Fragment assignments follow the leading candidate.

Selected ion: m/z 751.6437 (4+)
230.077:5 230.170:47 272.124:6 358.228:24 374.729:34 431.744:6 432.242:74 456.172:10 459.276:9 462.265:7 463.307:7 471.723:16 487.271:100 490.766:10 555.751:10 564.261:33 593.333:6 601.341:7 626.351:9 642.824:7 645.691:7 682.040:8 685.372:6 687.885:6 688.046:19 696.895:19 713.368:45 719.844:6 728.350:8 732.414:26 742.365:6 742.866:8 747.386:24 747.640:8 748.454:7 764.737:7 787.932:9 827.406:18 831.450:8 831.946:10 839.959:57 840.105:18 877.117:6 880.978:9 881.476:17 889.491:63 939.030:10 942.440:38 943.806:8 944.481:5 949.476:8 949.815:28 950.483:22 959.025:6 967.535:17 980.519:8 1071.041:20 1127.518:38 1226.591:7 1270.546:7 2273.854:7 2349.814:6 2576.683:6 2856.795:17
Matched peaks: 463.31 is y2, 748.45 is y4, 374.73 is y4++, 432.24 is y5++, 696.90 is y8++, 732.41 is y9++, 839.96 is y11++, 889.49 is y12++, 593.33 is y12+++, 939.03 is y13++, 626.35 is y13+++, 967.54 is y14++, 688.05 is y15+++, 358.23 is b1, 487.27 is b2, 713.37 is b4, 827.41 is b5, 942.44 is b6, 1127.52 is b8, 1226.59 is b9, 1071.04 is b16++, 687.89 is y8-H2O++, 787.93 is y10-NH3++, 831.45 is y11-NH3++, 880.98 is y12-NH3++, 959.03 is y14-NH3++, 459.28 is a2, 685.37 is a4, 747.39 is precursor-NH3++++, 230.08 is int ND, 456.17 is int PEND, 230.17 is cleaved tag, 747.64 is precursor-NH3++++ M+1, 831.95 is y11-NH3++ M+1, 881.48 is y12-NH3++ M+1
Hits: {"(tmt)-QEPENDQGVVSQAGK(tmt)DDRESK(tmt)": "99%"}
Modified residues: a TMT 6/10/11-plex tag on the N-terminus, a TMT 6/10/11-plex tag on K15 and a TMT 6/10/11-plex tag on K21
Precursor mass error: -1.9 ppm
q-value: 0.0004
Observed mass: 3002.546 Da

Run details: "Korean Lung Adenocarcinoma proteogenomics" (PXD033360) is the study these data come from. Material from Homo sapiens was analysed. Digestion enzyme: trypsin. The peptide ions were fragmented by HCD; the mass spectrometer was Q Exactive.